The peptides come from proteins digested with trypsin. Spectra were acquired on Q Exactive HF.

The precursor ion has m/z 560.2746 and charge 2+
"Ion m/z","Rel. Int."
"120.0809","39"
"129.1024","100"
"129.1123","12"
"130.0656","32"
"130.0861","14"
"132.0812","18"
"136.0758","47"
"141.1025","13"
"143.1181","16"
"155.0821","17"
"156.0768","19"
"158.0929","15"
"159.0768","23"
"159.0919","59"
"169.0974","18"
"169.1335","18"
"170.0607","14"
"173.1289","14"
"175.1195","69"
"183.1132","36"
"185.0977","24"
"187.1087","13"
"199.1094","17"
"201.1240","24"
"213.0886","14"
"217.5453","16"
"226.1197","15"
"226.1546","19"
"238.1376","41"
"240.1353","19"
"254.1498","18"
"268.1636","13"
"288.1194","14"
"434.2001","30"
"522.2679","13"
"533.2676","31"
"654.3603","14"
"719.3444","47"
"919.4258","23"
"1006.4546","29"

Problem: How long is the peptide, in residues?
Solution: Length: 10 residues.

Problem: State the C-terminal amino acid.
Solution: Arginine, i.e. R.

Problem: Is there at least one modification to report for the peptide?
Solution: No.

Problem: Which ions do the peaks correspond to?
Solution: 175.1195 y1 | 434.2001 y4 | 533.2676 y5 | 719.3444 y6 | 919.4258 y8 | 1006.4546 y9 | 201.1240 b2 | 158.0929 y1-NH3 | 183.1132 b2-H2O | 254.1498 b3-H2O | 173.1289 a2 | 288.1194 int. SAE | 129.1123 immonium R | 159.0919 immonium W

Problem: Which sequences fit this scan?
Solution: ISAEWVSGDR [0.99]